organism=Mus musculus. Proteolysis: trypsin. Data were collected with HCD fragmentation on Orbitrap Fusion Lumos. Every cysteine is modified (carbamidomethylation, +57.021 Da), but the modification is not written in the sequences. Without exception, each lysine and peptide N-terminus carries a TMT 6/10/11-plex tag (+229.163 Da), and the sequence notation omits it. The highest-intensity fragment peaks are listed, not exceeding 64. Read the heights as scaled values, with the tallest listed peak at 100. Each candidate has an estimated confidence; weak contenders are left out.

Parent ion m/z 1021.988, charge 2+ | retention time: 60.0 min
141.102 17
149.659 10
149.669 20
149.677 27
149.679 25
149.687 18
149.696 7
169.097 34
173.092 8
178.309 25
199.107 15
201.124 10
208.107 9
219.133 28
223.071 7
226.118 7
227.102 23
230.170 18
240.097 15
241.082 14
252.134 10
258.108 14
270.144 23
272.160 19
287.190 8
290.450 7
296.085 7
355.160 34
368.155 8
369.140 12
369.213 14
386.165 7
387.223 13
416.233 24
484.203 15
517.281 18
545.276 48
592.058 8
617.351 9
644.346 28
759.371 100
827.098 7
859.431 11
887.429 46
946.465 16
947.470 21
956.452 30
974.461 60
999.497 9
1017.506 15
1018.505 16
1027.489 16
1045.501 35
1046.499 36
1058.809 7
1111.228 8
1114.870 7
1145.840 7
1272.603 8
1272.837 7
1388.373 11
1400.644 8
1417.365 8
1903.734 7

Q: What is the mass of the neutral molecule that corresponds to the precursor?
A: 2041.961 Da = 2 × (m/z − 1.00728).

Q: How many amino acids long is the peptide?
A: 17 residues long.

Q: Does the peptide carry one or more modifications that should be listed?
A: No, none.

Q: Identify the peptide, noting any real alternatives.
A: GEEVDQSAPEQEQPATV - high

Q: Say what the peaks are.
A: 759.371 = b5+, 974.461 = b7+, 545.276 = b3+, 887.429 = b6+, 1046.499 = b8+ isotope, 1045.501 = b8+, 355.160 = int PEQ, 169.097 = int AP, 956.452 = b7-H2O+, 219.133 = y2+, 644.346 = b4+, 416.233 = b2+, 227.102 = int PE, 270.144 = int PAT, 272.160 = y3-H2O+, 230.170 = whole tag, 517.281 = a3+, 141.102 = int AP-CO, 1018.505 = a8+ isotope, 946.465 = a7+, 1027.489 = b8-H2O+, 240.097 = int EQ-H2O, 484.203 = int PEQE, 1017.506 = a8+, 199.107 = int PE-CO, 258.108 = int EQ, 369.213 = y4-H2O+, 387.223 = y4+, 859.431 = a6+, 252.134 = int PAT-H2O, 201.124 = y2-H2O+, 173.092 = int AT, 287.190 = b1+, 368.155 = int QEQ-H2O, 226.118 = int QP, 386.165 = int QEQ

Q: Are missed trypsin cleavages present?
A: Zero missed sites.